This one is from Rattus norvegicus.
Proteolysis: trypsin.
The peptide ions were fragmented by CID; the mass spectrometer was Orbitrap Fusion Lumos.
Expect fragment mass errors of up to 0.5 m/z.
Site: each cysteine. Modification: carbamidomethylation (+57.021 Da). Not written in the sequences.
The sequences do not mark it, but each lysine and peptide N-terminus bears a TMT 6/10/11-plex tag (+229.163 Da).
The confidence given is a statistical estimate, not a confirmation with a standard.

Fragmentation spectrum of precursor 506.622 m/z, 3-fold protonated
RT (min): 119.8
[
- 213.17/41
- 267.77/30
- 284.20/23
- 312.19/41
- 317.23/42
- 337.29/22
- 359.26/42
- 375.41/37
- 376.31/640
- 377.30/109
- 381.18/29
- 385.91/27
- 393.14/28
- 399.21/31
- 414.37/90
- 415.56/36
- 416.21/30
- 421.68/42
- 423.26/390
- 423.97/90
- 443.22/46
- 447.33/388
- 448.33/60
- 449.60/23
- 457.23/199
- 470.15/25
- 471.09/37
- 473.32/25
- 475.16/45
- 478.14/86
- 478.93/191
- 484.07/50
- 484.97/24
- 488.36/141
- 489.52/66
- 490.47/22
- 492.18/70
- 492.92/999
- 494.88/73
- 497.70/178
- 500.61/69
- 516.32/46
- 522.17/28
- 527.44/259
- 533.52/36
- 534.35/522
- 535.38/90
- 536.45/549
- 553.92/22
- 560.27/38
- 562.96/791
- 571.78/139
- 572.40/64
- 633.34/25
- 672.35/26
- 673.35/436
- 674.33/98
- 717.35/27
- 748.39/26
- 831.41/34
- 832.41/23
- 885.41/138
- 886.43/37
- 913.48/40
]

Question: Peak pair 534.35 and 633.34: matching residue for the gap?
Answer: The interval measures 98.99 and matches valine (V), residue mass 99.07.

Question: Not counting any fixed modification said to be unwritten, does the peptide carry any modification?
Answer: No, nothing to report.

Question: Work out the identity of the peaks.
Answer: 492.92: b7++ | 562.96: b9-H2O++ | 376.31: y1 | 536.45: b8++ | 534.35: y3 | 673.35: b4 | 423.26: y6++ | 447.33: y2 | 527.44: b8-H2O++ | 571.78: b9++ | 885.41: b6 | 377.30: y1 iso1 | 674.33: b4 iso1 | 414.37: y6-H2O++ | 535.38: y3 iso1 | 448.33: y2 iso1 | 443.22: b6++ | 516.32: y3-H2O | 359.26: y1-NH3 | 560.27: b3 | 886.43: b6 iso1 | 748.39: y5 | 633.34: y4

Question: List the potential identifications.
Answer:
#1 DTNLPDVSAK (prob. 99%)

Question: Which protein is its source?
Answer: Ketohexokinase (Khk, Q02974), residues 114 to 123.

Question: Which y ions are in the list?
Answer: y1, y2, y3, y4, y5 and y6.